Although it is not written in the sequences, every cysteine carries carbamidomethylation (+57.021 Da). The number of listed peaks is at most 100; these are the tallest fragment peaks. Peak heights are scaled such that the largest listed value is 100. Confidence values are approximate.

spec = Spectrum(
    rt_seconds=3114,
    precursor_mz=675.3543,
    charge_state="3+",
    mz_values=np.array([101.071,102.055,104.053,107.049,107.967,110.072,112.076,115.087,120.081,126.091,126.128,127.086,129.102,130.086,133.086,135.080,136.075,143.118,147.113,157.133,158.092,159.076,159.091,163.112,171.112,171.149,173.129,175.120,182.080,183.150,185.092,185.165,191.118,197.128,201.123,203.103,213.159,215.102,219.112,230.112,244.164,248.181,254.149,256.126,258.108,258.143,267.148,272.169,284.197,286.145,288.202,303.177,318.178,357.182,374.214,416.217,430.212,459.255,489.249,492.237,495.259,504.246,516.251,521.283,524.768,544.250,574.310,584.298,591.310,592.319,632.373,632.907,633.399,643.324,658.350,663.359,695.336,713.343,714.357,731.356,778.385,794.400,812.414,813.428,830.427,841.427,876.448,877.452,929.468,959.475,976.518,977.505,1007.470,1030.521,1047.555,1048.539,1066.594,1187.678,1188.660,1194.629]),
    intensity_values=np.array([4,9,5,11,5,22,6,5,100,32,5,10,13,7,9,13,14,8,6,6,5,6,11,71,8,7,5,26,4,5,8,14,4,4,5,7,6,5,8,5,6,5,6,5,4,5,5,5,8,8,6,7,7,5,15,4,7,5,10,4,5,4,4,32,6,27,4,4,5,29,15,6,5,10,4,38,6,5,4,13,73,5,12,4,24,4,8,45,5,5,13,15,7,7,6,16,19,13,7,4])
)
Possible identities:
1. TTASK[+42.0106]AEVFAVVDAAFAQR (0.99)
Formula: C90H142N24O29; Precursor error: +1.8 ppm; Intensity explained: 55%; Bond coverage: 13 of 18; From protein: Ribosomal RNA small subunit methyltransferase A (rsmA, Q9K3R5); Protein positions: 219-237; Species: Streptomyces coelicolor; Order not shown by the fragments: A3-E7
Peak annotations: 101.071 -> immonium Q | 102.055 -> immonium E | 120.081 -> immonium F | 126.091 -> immonium K(ac)-NH3 | 143.118 -> immonium K(ac) | 158.092 -> y1-NH3 | 159.076 -> internal AS | 171.112 -> internal AV | 175.120 -> y1 | 185.092 -> b2-H2O | 191.118 -> internal FA-CO | 203.103 -> b2 | 215.102 -> internal VD | 219.112 -> internal FA | 256.126 -> b3-H2O | 258.108 -> internal DAA | 258.143 -> internal SK[+42.0106] | 303.177 -> y2 | 357.182 -> y3-NH3 | 374.214 -> y3 | 489.249 -> b9 2+ | 516.251 -> b10-NH3 2+ | 521.283 -> y4 | 524.768 -> b10 2+ | 574.310 -> b11 2+ | 584.298 -> b6-H2O | 592.319 -> y5 | 663.359 -> y6 | 713.343 -> b7-H2O | 731.356 -> b7 | 778.385 -> y7 | 812.414 -> b8-H2O | 830.427 -> b8 | 877.452 -> y8 | 959.475 -> b9-H2O | 976.518 -> y9 | 977.505 -> b9 | 1030.521 -> b10-H2O | 1047.555 -> y10 | 1048.539 -> b10 | 1194.629 -> y11

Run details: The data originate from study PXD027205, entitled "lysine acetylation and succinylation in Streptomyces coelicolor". The sample comes from Streptomyces coelicolor. Sample details: strain: M145; material: mycelium cells; medium: TSB with 50 mM glucose; time: log phase, 2 days. The peptides come from proteins digested with trypsin. Instrument: Q Exactive HF-X; fragmentation: HCD.